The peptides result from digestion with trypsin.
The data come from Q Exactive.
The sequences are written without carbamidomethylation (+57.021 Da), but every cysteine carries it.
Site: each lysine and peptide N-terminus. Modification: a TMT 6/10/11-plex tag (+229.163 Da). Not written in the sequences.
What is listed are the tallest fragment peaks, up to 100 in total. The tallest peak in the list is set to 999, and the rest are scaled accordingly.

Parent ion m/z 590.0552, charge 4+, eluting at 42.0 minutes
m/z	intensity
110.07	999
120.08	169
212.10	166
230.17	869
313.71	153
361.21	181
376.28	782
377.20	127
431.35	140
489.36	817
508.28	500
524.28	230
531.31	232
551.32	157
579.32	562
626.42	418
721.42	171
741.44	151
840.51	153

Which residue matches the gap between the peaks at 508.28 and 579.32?
The match is alanine (A): gap 71.04, residue mass 71.04.

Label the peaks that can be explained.
376.28 is y1 | 489.36 is y2 | 626.42 is y3 | 313.71 is y3^2 | 741.44 is y4 | 840.51 is y5 | 361.21 is b1 | 508.28 is b2 | 579.32 is b3 | 551.32 is a3 | 212.10 is int PN | 110.07 is immonium H | 120.08 is immonium F | 230.17 is cleaved tag

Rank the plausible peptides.
MFAPNTDQM(ox)HVVDHLK, probability 98%

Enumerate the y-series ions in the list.
y1, y2, y3, y4 and y5.

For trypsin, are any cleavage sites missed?
None were missed.

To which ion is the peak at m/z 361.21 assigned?
At m/z 361.21 the ion is b1, which denotes the first residue (M), charge 1+.

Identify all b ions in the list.
b1, b2 and b3.